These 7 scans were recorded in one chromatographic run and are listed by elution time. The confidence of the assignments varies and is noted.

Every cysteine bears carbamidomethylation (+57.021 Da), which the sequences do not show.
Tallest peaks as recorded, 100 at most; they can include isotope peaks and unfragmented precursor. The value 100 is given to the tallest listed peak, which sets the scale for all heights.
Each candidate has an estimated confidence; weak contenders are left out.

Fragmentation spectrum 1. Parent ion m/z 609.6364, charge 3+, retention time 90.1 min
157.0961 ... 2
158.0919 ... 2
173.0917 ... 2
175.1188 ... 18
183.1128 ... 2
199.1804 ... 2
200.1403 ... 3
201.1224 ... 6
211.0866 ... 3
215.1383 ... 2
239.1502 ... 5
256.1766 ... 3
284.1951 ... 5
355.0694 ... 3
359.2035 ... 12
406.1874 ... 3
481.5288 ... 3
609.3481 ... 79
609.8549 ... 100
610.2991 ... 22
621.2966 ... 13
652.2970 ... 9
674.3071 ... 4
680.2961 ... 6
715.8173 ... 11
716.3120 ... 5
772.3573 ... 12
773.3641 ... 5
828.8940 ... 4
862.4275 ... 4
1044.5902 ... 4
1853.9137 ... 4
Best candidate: GIILAGGPESVHEADSPR with a sodium ion in place of a proton (+21.982 Da); the site is not settled - uncertain, 40%
Assignments: [(175.12, "y1"), (772.36, "y15^2"), (359.20, "y3"), (715.82, "y14^2"), (680.30, "y13^2"), (284.20, "b3"), (828.89, "y16^2"), (674.31, "y6"), (406.19, "y7^2"), (158.09, "y1-17")]

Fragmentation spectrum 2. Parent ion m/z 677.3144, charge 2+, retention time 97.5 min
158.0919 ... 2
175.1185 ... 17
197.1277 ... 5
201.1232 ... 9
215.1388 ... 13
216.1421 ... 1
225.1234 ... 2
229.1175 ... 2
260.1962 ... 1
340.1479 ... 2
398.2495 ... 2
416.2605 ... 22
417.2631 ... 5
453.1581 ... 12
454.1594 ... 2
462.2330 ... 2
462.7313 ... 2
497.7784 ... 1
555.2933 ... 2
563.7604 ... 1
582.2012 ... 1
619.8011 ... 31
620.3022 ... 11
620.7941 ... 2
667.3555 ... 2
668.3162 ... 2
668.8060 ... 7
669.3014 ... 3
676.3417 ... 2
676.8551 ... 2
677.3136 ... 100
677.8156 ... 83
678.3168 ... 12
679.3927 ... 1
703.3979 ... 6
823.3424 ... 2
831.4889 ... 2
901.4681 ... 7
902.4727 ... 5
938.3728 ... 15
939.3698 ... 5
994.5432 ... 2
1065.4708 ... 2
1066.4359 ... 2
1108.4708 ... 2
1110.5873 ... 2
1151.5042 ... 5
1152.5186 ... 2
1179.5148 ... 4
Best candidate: DLSDEQIDQLR and a sodium ion in place of a proton (+21.982 Da), position not fixed by the fragments - probable, 90%
Assignments: [(677.31, "prec^2"), (677.82, "prec^2 13C"), (619.80, "y10^2"), (416.26, "y3"), (175.12, "y1"), (938.37, "b8"), (678.32, "prec^2 13C2"), (453.16, "b4"), (620.30, "y10^2 13C"), (201.12, "a2"), (668.81, "prec-17^2"), (901.47, "y7"), (417.26, "y3 13C"), (939.37, "b8 13C"), (902.47, "y7 13C"), (1179.51, "b10"), (669.30, "prec-17^2 13C"), (158.09, "y1-17"), (823.34, "b7"), (668.32, "prec-18^2"), (1066.44, "b9"), (229.12, "b2"), (454.16, "b4 13C"), (398.25, "y3-18"), (582.20, "b5")]

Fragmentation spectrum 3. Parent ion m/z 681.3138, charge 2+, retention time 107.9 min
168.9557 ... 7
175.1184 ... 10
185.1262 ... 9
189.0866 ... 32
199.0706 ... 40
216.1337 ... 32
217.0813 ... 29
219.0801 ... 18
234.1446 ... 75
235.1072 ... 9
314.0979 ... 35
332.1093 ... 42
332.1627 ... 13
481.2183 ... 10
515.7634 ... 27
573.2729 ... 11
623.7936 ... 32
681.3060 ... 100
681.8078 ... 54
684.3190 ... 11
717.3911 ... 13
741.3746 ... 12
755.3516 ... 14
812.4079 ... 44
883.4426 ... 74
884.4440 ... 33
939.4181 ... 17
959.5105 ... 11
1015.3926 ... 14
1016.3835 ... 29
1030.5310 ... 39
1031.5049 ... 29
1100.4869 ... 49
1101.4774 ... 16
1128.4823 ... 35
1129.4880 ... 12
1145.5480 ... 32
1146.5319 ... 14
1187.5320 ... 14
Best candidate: DTDFAAETAALSK with a sodium ion in place of a proton (+21.982 Da); the site is not settled - probable, 90%
Assignments: [(234.14, "y2"), (883.44, "y9"), (1100.49, "a11"), (812.41, "y8"), (332.11, "b3"), (199.07, "b2-18"), (1030.53, "y10"), (1128.48, "b11"), (314.10, "b3-18"), (884.44, "y9 13C"), (623.79, "y12^2"), (216.13, "y2-18"), (1145.55, "y11"), (189.09, "a2"), (217.08, "b2"), (515.76, "y10^2"), (1015.39, "b10"), (1129.49, "b11 13C"), (741.37, "y7"), (573.27, "y11^2")]

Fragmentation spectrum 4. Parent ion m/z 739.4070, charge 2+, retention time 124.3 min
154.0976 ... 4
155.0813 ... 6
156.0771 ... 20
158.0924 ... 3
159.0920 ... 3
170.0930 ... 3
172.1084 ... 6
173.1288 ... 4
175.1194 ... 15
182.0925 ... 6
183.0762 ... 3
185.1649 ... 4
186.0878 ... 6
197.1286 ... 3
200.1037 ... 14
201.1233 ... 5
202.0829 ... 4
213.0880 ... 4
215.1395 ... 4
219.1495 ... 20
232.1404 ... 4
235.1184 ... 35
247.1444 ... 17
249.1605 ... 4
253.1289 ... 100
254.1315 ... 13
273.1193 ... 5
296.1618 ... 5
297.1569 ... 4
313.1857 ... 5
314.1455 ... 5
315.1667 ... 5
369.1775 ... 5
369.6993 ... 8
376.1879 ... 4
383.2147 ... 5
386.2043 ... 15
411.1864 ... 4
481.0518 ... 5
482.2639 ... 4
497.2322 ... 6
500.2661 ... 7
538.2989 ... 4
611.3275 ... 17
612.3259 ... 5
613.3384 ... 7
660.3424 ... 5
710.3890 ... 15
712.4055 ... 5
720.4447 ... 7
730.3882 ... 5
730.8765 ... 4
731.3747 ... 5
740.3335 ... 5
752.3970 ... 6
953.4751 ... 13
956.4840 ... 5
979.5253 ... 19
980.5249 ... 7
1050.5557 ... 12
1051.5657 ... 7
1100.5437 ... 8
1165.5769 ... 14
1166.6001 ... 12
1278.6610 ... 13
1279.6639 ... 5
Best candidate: LSNAQVIDVTAIPH - secure, 99%
Assignments: [(253.13, "y2"), (235.12, "y2-18"), (156.08, "y1"), (386.20, "b4"), (254.13, "y2 13C"), (752.40, "y7"), (497.23, "b5-17"), (315.17, "b3"), (369.18, "b4-17"), (273.12, "int. SNA"), (201.12, "b2"), (314.15, "int. NAQ"), (297.16, "b3-18"), (538.30, "y5"), (173.13, "a2")]

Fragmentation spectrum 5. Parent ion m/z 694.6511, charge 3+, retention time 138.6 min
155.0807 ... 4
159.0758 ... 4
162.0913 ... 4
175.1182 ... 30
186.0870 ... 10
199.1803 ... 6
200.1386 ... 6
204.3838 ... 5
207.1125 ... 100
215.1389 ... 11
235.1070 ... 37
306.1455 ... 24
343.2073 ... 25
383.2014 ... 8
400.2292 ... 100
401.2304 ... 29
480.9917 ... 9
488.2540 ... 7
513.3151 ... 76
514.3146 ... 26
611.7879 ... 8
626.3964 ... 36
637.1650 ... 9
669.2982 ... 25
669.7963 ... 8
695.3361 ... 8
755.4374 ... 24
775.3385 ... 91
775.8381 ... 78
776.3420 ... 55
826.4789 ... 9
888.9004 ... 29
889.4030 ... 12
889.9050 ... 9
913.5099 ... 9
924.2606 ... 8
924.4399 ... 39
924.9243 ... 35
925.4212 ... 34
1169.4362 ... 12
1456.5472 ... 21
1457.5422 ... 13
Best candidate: SFANLPDDDGDSAELLGPAR and a sodium ion in place of a proton (+21.982 Da), position not fixed by the fragments - probable, 90%
Assignments: [(207.11, "a2"), (400.23, "y4"), (775.34, "y15^2"), (775.84, "y15^2 13C"), (513.32, "y5"), (776.34, "y15^2 13C2"), (235.11, "b2"), (626.40, "y6"), (175.12, "y1"), (888.90, "y17^2"), (401.23, "y4 13C"), (514.31, "y5 13C"), (343.21, "y3"), (669.30, "y13^2"), (755.44, "y7"), (306.15, "b3"), (1456.55, "b14"), (1457.54, "b14 13C"), (889.40, "y17^2 13C"), (1169.44, "b11"), (186.09, "int. AN"), (889.91, "y17^2 13C2"), (826.48, "y8"), (637.17, "int. PDDD[Cation:Na]GD"), (913.51, "y9"), (669.80, "y13^2 13C"), (383.20, "y4-17"), (611.79, "y12^2"), (155.08, "int. GP"), (159.08, "int. SA")]

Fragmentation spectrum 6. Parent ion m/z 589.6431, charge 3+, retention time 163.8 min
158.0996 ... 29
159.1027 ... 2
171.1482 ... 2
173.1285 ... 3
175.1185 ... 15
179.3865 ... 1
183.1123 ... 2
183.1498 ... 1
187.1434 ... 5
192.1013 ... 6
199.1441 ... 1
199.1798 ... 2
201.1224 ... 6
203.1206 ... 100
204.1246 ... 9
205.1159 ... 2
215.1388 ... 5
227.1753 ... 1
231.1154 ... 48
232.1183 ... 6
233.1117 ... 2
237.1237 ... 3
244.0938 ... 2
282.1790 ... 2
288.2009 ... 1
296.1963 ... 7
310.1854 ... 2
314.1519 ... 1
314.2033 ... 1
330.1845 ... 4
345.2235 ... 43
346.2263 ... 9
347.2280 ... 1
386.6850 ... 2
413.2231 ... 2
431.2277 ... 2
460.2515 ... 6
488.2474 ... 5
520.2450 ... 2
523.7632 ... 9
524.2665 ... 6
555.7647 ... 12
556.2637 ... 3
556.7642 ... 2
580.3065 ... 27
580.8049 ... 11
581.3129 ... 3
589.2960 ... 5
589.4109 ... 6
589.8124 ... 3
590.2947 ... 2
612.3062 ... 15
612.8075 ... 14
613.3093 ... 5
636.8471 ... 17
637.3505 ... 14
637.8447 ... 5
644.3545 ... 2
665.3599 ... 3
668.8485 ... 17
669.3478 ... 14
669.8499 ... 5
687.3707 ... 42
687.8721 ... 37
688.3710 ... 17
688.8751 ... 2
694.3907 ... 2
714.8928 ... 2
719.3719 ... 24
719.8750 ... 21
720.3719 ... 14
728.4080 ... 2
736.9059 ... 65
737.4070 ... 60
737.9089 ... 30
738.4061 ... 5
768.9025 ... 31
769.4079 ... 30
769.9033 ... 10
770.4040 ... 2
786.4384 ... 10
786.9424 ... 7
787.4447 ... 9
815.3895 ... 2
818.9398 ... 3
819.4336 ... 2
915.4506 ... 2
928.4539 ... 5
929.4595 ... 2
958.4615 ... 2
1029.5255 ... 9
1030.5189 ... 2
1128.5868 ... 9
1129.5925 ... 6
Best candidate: MVVTLIAPIAM[Oxidation]EDGLR with a sodium ion in place of a proton (+21.982 Da); the site is not settled - probable, 90%
Assignments: [(203.12, "a2"), (736.91, "y14-64^2"), (737.41, "y14-64^2 13C"), (231.12, "b2"), (345.22, "y3"), (687.37, "y13-64^2"), (687.87, "y13-64^2 13C"), (768.90, "y14^2"), (737.91, "y14-64^2 13C2"), (769.41, "y14^2 13C"), (580.31, "y11-64^2"), (719.37, "y13^2"), (719.88, "y13^2 13C"), (688.37, "y13-64^2 13C2"), (636.85, "y12-64^2"), (668.85, "y12^2"), (175.12, "y1"), (612.31, "y11^2"), (612.81, "y11^2 13C"), (637.35, "y12-64^2 13C"), (669.35, "y12^2 13C"), (720.37, "y13^2 13C2"), (555.76, "y10^2"), (580.80, "y11-64^2 13C"), (769.90, "y14^2 13C2"), (204.12, "a2 13C"), (346.23, "y3 13C"), (523.76, "y10-64^2"), (201.12, "int. VT"), (232.12, "b2 13C"), (460.25, "y4"), (524.27, "y10-64^2 13C"), (613.31, "y11^2 13C2"), (738.41, "y14-64^2 13C3"), (187.14, "int. TL-28"), (215.14, "int. TL"), (488.25, "y9-64^2"), (669.85, "y12^2 13C2"), (330.18, "b3"), (556.26, "y10^2 13C"), (173.13, "int. VT-28"), (770.40, "y14^2 13C3"), (688.88, "y13-64^2 13C3"), (520.25, "y9^2"), (199.18, "int. LI-28"), (556.76, "y10^2 13C2"), (431.23, "b4"), (171.15, "int. VV-28"), (282.18, "int. IAP"), (413.22, "b4-18"), (183.11, "int. VT-18"), (288.20, "y2"), (227.18, "int. LI"), (347.23, "y3 13C2"), (199.14, "int. VV")]

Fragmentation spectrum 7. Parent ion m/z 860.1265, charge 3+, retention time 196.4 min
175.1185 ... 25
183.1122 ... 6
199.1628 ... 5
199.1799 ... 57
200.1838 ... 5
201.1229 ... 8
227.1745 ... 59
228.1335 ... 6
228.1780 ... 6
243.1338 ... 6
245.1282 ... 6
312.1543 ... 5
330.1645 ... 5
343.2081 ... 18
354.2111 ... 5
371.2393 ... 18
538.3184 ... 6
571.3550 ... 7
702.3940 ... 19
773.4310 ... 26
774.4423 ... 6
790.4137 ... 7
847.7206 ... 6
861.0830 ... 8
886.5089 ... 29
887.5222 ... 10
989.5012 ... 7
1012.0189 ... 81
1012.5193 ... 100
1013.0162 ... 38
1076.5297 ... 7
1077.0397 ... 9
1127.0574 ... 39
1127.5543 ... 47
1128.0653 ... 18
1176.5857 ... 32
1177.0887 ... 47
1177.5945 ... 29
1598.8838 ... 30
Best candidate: LIVTEPFVDAGTGEQILAMSLPVR with a sodium ion in place of a proton (+21.982 Da) (unlocalised) - uncertain, 40%
Assignments: [(1012.52, "y19^2 13C"), (1012.02, "y19^2"), (227.17, "b2"), (199.18, "a2"), (1127.55, "y21^2 13C"), (1177.09, "y22^2 13C"), (1127.06, "y21^2"), (1013.02, "y19^2 13C2"), (1176.59, "y22^2"), (886.51, "y8"), (1177.59, "y22^2 13C2"), (773.43, "y7"), (175.12, "y1"), (702.39, "y6"), (1128.07, "y21^2 13C2"), (371.24, "y3"), (1077.04, "y20^2 13C"), (201.12, "int. VT"), (1076.53, "y20^2"), (571.36, "y5"), (538.32, "b5-18"), (183.11, "int. VT-18"), (245.13, "int. PF"), (228.18, "b2 13C"), (312.15, "int. VTE-18"), (354.21, "y3-17"), (330.16, "int. VTE"), (200.18, "a2 13C")]

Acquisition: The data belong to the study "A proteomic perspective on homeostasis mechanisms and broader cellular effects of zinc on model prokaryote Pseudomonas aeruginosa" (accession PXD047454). Taxon: Pseudomonas aeruginosa PAO1. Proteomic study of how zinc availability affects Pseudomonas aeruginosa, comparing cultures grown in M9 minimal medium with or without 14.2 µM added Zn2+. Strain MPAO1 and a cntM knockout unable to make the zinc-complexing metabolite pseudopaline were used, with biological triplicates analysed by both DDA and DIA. Recorded for this sample: material: cells; medium: M9 minimal medium; time: 16 h (mid-log phase). Proteins were subjected to digestion with trypsin. Recorded on Q Exactive.